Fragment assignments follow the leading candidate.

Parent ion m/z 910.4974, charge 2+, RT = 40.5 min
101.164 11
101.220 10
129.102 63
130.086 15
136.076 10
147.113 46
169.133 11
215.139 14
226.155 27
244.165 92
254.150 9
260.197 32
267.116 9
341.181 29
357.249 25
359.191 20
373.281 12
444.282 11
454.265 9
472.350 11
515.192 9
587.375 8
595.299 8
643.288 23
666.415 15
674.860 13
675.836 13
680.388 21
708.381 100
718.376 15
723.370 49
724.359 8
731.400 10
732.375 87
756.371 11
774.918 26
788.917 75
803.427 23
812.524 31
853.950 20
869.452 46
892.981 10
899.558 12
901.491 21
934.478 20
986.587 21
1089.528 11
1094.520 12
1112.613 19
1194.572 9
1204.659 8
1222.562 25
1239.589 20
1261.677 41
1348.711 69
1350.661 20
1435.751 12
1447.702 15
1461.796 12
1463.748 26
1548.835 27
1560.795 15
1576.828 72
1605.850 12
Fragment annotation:
129.102 → y1-18
130.086 → y1-17
147.113 → y1
226.155 → y2-18
244.165 → y2
357.249 → y3
515.192 → internal PEC[+57.0215]Q
595.299 → b5
643.288 → internal PEC[+57.0215]QK
675.836 → b11^2+
680.388 → a6
708.381 → b6
723.370 → b12-18^2+
732.375 → b12^2+
756.371 → internal PEC[+57.0215]QKL
788.917 → b13^2+
901.491 → prec-18^2+
934.478 → b8
1112.613 → y9
1194.572 → a10
1222.562 → b10
1350.661 → b11
1435.751 → a12
1463.748 → b12
1548.835 → a13
1576.828 → b13
Top candidate: FRGFSIPEC[+57.0215]QKLLPK (confident)
Modified residues: carbamidomethylation on C9
Molecular formula: C84H134N22O21S
Theoretical neutral mass: 1818.9815 Da
Mass error: -0.7 ppm
Cleavages seen: 8 of 14
Source protein: Citrate synthase, mitochondrial (CS, O75390)
Position in protein: 93-107

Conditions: The sample was prepared from Homo sapiens. Conditions of this sample: material: right atrium biopsy; clinical group: mitral valve regurgitation; fraction: 6. The digestion used trypsin. The mass spectrometer used was Q Exactive, with HCD as the fragmentation method.